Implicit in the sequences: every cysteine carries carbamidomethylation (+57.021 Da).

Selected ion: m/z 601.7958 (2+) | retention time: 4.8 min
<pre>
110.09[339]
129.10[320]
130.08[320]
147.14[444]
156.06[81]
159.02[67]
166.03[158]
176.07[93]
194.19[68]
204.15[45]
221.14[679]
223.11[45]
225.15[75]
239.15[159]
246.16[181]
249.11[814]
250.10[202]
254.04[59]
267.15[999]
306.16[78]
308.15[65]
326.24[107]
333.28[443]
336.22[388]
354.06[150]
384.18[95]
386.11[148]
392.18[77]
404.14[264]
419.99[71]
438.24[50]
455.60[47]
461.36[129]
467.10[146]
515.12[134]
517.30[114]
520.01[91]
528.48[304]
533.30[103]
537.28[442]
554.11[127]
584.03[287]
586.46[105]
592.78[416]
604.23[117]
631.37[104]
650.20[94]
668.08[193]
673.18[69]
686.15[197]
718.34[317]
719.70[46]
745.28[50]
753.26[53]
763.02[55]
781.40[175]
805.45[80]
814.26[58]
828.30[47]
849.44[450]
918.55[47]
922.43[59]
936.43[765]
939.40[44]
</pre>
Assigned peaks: y1 +K at 147.14, y2 +V at 246.16, y3 +S at 333.28, y4 +A at 404.14, y5 +I at 517.30, y6 +N at 631.37, y7 +S at 718.34, y8 +M at 849.44, y9 +S at 936.43, y10++ +H at 537.28, b2 +EH at 267.15, b3 +S at 354.06, b6 +MSN at 686.15, y1-H2O at 129.10, y4-H2O at 386.11, y9-H2O at 918.55, b2-H2O at 249.11, b3-H2O at 336.22, b4-H2O at 467.10, b5-H2O at 554.11, b6-H2O at 668.08, b7-H2O at 781.40, b9-H2O at 939.40, a2 at 239.15, a3 at 326.24, precursor-H2O++ at 592.78, imm. H at 110.09
Leading candidate: EHSMSNIASVK
Estimated confidence: confident, 99%
Alternative assignments: none
Monoisotopic mass: 1201.5761 Da
Precursor mass error: +0.8 ppm
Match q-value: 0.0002

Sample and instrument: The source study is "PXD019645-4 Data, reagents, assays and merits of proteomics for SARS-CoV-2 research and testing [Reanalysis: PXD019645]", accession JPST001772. Cell lysates digested, fractionated, analysed by LC-MS/MS on an Orbitrap Fusion Lumos. The proteins had been digested by trypsin. Mass spectrometer used: Orbitrap Fusion Lumos. Fragment m/z values are accurate only to about 0.5.